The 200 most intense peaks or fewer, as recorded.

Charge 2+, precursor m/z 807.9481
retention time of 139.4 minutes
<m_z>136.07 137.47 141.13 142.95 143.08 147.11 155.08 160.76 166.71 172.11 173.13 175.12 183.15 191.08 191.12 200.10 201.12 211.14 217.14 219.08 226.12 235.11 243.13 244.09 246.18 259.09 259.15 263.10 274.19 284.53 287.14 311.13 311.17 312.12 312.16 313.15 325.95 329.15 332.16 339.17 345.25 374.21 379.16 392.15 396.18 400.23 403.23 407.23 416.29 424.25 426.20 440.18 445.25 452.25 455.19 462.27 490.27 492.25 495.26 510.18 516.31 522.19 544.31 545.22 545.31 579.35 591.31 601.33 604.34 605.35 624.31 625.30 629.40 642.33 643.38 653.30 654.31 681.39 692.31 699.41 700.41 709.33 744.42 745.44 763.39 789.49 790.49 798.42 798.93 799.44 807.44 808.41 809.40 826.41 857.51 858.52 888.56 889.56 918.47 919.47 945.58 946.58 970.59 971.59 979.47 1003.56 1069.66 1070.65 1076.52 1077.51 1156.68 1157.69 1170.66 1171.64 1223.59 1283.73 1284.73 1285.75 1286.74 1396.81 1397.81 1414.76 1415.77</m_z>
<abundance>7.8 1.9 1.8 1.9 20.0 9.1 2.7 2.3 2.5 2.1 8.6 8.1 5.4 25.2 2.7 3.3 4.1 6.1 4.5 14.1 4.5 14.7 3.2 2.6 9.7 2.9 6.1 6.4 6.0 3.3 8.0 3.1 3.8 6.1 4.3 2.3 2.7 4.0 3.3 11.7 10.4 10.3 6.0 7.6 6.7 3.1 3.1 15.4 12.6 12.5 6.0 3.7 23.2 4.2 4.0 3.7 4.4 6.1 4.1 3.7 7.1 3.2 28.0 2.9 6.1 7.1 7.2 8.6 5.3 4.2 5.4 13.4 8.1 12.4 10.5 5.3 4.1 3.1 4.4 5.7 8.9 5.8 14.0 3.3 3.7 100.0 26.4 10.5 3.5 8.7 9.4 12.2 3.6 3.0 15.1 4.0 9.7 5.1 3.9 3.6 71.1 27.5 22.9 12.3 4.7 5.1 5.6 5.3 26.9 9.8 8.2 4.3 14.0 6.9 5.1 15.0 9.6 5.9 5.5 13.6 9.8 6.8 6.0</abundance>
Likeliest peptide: SMLD[Dehydrated]QLGVPLYAVVK - very likely, 85%; else other - long shot, 15%
Elemental formula: C75H123N17O20S
Matched intensity: 47%
Cleavages seen: 10 of 14
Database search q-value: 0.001
Protein's organism: Homo sapiens
Neutral mass: 1613.882 Da
Residues the ladder does not order: S1-M2, D4-L6, P9-L10
What each peak is: y7 = 789.49; y9 = 945.58; int(PLYAV) = 544.31; y9 M+1 = 946.58; y7 M+1 = 790.49; a2 = 191.08; int(PLYA) = 445.25; y12 = 1283.73; b2 = 219.08; y13 = 1396.81; y4 = 416.29; int(LD[Dehydrated]Q) = 339.17; int(PLYAVV) = 643.38; y3 = 345.25; int(PLY) = 374.21; y13 M+1 = 1397.81; y2 = 246.18; y8 = 888.56; y12 M+1 = 1284.73; y1 = 147.11; immonium Y = 136.07; y5 = 579.35; int(D[Dehydrated]QLG) = 396.18; int(PLYAV) M+1 = 545.31; y12 M+2 = 1285.75; b7-18 = 709.33; y12 M+3 = 1286.74; b6-17 = 653.30; y8 M+1 = 889.56; int(LD[Dehydrated]QL) = 452.25; b3 = 332.16; b8 = 826.41

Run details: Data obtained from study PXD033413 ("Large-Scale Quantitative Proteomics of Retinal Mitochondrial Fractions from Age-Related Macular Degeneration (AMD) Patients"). Sample species: Homo sapiens. Sample conditions: material: retinal pigment epithelium, organelle-enriched fraction; clinical group: early AMD (Minnesota Grading System stage 2). The protein sample was treated with trypsin for digestion. Instrument for these spectra: Orbitrap Fusion Lumos.